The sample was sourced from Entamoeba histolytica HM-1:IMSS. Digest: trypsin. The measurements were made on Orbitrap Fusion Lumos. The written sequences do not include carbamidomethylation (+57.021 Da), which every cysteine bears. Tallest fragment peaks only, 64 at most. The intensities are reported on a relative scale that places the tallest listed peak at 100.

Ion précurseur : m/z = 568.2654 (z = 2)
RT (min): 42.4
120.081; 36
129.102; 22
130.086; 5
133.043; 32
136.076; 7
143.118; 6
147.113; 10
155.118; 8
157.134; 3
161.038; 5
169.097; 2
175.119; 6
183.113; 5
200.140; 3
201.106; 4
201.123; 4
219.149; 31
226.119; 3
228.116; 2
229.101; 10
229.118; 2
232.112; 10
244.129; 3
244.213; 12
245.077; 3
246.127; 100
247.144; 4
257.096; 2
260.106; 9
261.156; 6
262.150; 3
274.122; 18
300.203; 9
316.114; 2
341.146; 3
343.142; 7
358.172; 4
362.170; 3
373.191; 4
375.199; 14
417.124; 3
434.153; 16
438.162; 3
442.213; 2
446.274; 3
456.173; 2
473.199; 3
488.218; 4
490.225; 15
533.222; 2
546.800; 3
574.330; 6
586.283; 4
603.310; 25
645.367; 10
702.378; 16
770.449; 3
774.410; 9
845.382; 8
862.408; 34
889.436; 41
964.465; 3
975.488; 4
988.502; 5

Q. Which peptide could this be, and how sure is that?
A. CLCVLDNNK - 0.99

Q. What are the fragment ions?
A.
y1-H2O: 129.102
y1-NH3: 130.086
a1: 133.043
y1: 147.113
internal LD-CO: 201.123
internal LD: 229.118
internal CV-CO: 232.112
y2-NH3: 244.129
a2: 246.127
internal CV: 260.106
y2: 261.156
b2: 274.122
y3-NH3: 358.172
internal LCV: 373.191
y3: 375.199
b3: 434.153
y4-NH3: 473.199
internal CVLD: 488.218
y4: 490.225
b4: 533.222
y5-NH3: 586.283
y5: 603.310
y6: 702.378
y7-NH3: 845.382
y7: 862.408
y8: 975.488
Another precursor seems to contribute: FVDEAQAISR, charge 2, m/z 568.29; its peaks: y1 175.119, b2 247.144, y2 262.150, b3 362.170, y4 446.274, y5 574.330, y6 645.367, y7 774.410, y8 889.436, y9 988.502